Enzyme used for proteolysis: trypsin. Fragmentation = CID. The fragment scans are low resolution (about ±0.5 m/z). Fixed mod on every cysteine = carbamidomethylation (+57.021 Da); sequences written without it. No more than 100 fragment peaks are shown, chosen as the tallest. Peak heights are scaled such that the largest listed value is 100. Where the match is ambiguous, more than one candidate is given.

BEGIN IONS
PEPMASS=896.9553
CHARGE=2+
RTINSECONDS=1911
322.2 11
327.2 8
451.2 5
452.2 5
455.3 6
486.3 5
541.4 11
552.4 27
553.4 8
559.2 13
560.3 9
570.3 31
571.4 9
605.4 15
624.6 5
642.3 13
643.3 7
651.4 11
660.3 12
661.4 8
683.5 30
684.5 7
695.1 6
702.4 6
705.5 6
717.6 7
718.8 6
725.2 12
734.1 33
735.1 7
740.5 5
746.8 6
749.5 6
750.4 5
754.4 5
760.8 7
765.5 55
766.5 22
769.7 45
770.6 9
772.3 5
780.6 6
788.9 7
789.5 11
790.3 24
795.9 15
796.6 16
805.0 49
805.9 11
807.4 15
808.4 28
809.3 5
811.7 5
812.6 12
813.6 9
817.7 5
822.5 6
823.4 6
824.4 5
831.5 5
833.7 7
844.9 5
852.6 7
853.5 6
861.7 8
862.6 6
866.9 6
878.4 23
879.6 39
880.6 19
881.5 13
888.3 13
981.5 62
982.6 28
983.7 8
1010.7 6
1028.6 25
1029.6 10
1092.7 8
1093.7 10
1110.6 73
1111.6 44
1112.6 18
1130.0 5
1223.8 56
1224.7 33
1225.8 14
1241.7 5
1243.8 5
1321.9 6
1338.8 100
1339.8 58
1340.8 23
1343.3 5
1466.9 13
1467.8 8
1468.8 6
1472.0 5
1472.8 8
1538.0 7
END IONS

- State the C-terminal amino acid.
  R, that is, arginine.

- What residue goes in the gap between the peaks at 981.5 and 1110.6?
  Gap: 129.1 | Match: glutamate (E) | Residue mass: 129.0

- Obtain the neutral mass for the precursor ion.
  Take the m/z, subtract 1.00728, multiply what remains by 2, and you get 1791.896 Da.

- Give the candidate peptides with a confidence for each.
  ALAAKDIETDNVTEFR (99%)

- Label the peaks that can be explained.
  y2	322.2
y3	451.2
y5	651.4
y6	765.5
y8	981.5
y9	1110.6
y10	1223.8
y11	1338.8
y12	1466.9
y12^2+	734.1
y13	1538.0
y13^2+	769.7
y14^2+	805.0
y15^2+	861.7
b4	327.2
b5	455.3
b6	570.3
b7	683.5
b8	812.6
b10	1028.6
b12	1241.7
y9-18	1092.7
y14-18^2+	795.9
b10-18	1010.7
y4 or b6-18	552.4
p-18^2+	888.3
b6 M+1	571.4
b7 M+1	684.5
y6 M+1	766.5
y8 M+1	982.6
b10 M+1	1029.6
y9 M+1	1111.6
y10 M+1	1224.7
y11 M+1	1339.8
y12 M+1	1467.8